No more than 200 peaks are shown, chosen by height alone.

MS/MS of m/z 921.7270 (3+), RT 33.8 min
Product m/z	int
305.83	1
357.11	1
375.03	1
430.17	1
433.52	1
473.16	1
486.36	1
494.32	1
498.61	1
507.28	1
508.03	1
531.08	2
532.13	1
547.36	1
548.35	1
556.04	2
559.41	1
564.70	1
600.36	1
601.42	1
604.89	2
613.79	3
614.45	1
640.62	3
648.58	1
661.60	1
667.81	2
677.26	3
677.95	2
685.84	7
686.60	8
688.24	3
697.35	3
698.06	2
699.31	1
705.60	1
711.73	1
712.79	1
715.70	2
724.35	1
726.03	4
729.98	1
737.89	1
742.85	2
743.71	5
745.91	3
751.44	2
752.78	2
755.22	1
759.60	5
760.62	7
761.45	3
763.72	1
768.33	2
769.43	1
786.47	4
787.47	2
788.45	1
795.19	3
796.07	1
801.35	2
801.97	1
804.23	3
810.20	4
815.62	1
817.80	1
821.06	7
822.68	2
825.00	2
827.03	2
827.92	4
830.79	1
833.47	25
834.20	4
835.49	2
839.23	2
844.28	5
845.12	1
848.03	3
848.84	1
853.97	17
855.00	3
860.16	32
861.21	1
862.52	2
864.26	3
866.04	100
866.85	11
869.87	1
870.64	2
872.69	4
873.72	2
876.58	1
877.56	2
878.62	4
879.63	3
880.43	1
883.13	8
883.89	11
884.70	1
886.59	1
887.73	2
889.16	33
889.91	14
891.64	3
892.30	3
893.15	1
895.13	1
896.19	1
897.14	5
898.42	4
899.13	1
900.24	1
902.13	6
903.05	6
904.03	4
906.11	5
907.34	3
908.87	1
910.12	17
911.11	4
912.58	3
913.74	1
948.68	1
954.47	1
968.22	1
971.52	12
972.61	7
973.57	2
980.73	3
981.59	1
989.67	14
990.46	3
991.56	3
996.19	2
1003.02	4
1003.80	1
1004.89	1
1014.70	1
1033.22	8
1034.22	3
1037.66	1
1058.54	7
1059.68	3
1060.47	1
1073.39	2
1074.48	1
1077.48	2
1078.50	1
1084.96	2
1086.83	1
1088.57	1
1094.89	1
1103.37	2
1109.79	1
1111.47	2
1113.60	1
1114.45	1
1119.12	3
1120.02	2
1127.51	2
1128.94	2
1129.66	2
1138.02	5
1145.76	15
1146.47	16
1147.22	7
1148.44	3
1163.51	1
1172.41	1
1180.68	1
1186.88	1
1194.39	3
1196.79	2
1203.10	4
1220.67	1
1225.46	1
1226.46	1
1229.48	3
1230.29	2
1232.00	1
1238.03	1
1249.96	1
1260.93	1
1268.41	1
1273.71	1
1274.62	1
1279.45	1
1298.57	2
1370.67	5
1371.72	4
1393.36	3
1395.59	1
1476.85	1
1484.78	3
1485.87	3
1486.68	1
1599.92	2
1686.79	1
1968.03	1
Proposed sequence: APHS(ph)PESPGHSDNPQSSPDSLEASPR (prob. 0.90) / APHSPES(ph)PGHSDNPQSSPDSLEASPR (prob. 0.10)
Modifications: phosphorylation on S4; Molecular formula: C110H168N35O47P; Theoretical neutral mass: 2762.1569 Da; Precursor mass error: +0.8 ppm; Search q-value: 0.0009; From protein: PGC-1 and ERR-induced regulator in muscle protein 1 (Perm1, Q149B8); Position in protein: 153-178; Protein's organism: Mus musculus; Stretches of unproven order: A1-P2, S4-E6, G9-D12, P18-D19, S20-A23, S24-R26
Interpreted peaks for the first candidate:
- 759.60: y7
- 971.52: y9
- 1058.54: y10
- 1145.76: y11
- 1370.67: y13
- 685.84: y13^2
- 1484.78: y14
- 989.67: y19^2
- 1033.22: y20^2
- 1229.48: y23^2
- 866.04: y24^3
- 786.47: b7
- 883.13: b8
- 745.91: b14^2
- 1003.02: b19^2
- 1203.10: b23^2
- 1127.51: y11-H2O
- 833.47: y24-H3PO4^3
- 768.33: b7-H2O
- 804.23: b16-H3PO4^2
- 848.03: b17-H3PO4^2
- 860.16: y24-H2O^3 or y24-NH3^3
- 1146.47: b11-H2O or y22^2
- 889.16: prec-H3PO4^3
- 769.43: b7-H2O+i
- 787.47: b7+i
- 972.61: y9+i
- 1059.68: y10+i
- 1371.72: y13+i
- 1485.87: y14+i

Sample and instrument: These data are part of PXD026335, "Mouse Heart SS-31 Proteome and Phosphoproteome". The specimen is from Mus musculus. Experimental condition: material: heart; extract: phosphopeptide enrichment (Fe-IMAC); method: LTQ Orbitrap Velos, CID ion trap MS/MS. Digest: trypsin. Method used for fragmentation: CID. Fragment m/z values are accurate only to about 0.5.